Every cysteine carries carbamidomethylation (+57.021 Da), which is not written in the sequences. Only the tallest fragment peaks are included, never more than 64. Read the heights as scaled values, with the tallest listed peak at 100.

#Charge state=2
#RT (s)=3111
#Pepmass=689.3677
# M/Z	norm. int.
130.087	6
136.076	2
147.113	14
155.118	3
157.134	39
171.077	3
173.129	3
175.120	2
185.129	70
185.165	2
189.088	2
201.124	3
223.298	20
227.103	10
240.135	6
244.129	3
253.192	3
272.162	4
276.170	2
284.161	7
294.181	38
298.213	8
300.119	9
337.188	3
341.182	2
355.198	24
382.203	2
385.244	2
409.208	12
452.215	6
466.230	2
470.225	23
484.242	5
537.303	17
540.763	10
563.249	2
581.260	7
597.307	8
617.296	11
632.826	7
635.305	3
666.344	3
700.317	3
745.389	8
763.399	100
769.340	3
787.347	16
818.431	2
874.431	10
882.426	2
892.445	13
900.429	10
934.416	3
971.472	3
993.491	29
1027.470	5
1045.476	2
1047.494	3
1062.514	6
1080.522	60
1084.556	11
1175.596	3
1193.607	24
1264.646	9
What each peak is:
763.399	y6
185.129	b2
1080.522	y9
157.134	a2
294.181	y2
993.491	y8
355.198	PEK internal
1193.607	y10
470.225	PEKD internal
537.303	y4
147.113	y1
892.445	y7
409.208	y3
617.296	PEKDF internal
1084.556	b10
227.103	EP internal
874.431	y7-18
540.763	y9^2
1264.646	y11
597.307	y10^2
298.213	b3
745.389	y6-18
632.826	y11^2
1062.514	y9-18
130.087	y1-17
484.242	EPEK internal
272.162	ALS internal
171.077	ST-18 internal
337.188	PEK-18 internal
201.124	LS internal
244.129	KD internal
1175.596	y10-18
173.129	LS-28 internal
666.344	y5
382.203	y6^2
385.244	b4
276.170	y2-18
189.088	ST internal
Candidate sequences:
  IALSTEPEKDFK | confident
Calculated mass: 1376.7187 Da
Precursor error: +1.5 ppm
Explained intensity: 82%
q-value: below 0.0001
Taxon: Cajanus cajan

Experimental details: Sampled organism(s): Cajanus cajan. The sample: material: leaf. For digestion, trypsin was used. The mass spectrometer used for acquisition was Q Exactive HF.